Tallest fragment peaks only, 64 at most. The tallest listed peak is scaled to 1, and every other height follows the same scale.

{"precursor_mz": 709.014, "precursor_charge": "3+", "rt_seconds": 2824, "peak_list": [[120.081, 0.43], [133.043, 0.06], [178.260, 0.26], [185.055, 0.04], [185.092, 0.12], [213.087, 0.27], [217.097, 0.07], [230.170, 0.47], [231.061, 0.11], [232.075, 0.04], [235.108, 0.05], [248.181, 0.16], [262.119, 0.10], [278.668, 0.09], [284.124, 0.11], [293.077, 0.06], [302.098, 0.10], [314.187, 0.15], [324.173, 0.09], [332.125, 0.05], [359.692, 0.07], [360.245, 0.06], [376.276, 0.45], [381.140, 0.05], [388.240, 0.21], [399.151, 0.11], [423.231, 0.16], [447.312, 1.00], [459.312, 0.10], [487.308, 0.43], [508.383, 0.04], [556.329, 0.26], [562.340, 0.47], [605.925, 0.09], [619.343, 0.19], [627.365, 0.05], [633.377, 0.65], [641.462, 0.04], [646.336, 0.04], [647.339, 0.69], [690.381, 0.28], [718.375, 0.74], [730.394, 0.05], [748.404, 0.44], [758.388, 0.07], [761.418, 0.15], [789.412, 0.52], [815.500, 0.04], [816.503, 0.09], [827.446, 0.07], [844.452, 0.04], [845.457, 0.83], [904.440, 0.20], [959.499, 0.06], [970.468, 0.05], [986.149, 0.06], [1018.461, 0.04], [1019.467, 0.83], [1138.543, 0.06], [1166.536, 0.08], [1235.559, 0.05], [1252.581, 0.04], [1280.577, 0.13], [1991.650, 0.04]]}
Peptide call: (tmt)-GTVC(cam)AAN(deam)DFNPDADAK(tmt) (confidence 99%)
Chemical formula: C84[13C]8H143N21[15N]2O32S | Calculated mass: 2124.0199 Da | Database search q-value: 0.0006 | Order not shown by the fragments: G1-T2
Ions assigned:
ion	m/z
F immonium	120.081
C(cam) immonium	133.043
PD-CO internal	185.092
PD internal	213.087
cleaved tag	230.170
N(deam)D internal	231.061
C(cam)A internal	232.075
FN internal	262.119
PDA internal	284.124
AN(deam)D internal	302.098
a2	360.245
y1	376.276
b2	388.240
PDAD internal	399.151
y6++	423.231
y2	447.312
a3	459.312
b3	487.308
y3	562.340
a4	619.343
y4	633.377
b4	647.339
a5	690.381
b5	718.375
y5-H2O	730.394
y5	748.404
a6	761.418
b6	789.412
y6-H2O	827.446
y6	845.457
b7	904.440
y7	959.499
b8	1019.467
a9	1138.543
b9	1166.536
a10	1252.581
b10	1280.577

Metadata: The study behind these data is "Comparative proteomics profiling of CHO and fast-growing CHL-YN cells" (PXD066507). The analysed material came from Cricetulus griseus. Sample conditions: tmt channels: CHO-K1-IgG cells, CHL-YN-IgG cells, lung tissue (triplicates); fraction: 23. The sample was digested using trypsin. Fragmentation: HCD; instrument: Orbitrap Fusion Lumos.